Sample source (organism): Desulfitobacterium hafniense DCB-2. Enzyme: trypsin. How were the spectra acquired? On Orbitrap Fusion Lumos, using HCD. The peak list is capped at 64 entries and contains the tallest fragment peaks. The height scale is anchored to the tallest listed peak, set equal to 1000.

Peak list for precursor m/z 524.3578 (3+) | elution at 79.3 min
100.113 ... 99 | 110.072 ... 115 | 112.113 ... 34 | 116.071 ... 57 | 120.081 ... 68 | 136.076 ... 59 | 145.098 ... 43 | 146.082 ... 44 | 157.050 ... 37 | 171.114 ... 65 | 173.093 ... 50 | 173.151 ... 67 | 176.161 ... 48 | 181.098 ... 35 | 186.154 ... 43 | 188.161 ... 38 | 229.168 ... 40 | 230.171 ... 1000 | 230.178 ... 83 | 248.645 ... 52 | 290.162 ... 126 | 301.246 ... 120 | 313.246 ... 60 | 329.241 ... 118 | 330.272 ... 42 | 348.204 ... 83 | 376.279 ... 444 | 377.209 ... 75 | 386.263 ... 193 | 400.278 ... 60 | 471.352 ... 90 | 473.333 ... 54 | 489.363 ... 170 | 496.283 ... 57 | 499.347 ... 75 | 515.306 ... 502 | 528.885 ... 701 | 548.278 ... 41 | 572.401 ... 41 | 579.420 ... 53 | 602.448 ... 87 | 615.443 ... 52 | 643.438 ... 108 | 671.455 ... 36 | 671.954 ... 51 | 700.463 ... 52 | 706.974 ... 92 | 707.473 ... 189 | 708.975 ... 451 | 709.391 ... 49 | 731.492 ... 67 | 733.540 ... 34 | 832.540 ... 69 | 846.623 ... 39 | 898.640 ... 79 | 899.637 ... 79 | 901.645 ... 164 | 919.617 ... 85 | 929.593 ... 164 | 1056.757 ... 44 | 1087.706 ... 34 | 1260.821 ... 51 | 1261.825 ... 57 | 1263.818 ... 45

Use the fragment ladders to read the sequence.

The precursor ion at m/z 524.3578 carries charge 3+, so its neutral mass is 1570.052 Da.

y series from the C-terminal end, starting value H2O + H+ (19.018):
y1 376.279: +357.261 = K(+229.16)
y2 733.540: +357.261 = K(+229.16)
y3 846.623: +113.083 = L/I
y5 1056.757: +210.134 = possibly L/I + P (order not shown)
MH+ exceeds the last y ion by 514.30, corresponding to possibly E + R, or V + W, after taking off the terminal +229.16 (order not shown)

Start at 1.007 (a proton) and follow the b series from the N-terminus:
b1 329.241: +328.234 = V with the terminal +229.16
b2 400.278: +71.037 = A
b3 515.306: +115.028 = D

These singly charged ions give only part of the sequence: [TMT6plex]-VAD<gap 210.134>LK[TMT6plex]K[TMT6plex]. Mass does not tell L from I, so L stands for either.

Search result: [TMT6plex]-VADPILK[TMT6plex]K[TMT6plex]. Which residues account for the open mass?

- PI: calculated 210.137, observed 210.134
Its calculated mass is 1570.043 Da, and the precursor gives 1570.052.

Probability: 0.98
Identified fragments: 376.279 -> y1 +K[TMT6plex]; 733.540 -> y2 +K[TMT6plex]; 846.623 -> y3 +L; 1056.757 -> y5 +PI; 528.885 -> y5 2+; 329.241 -> b1 +[TMT6plex]-V; 400.278 -> b2 +A; 515.306 -> b3 +D; 301.246 -> a1; 230.171 -> intact tag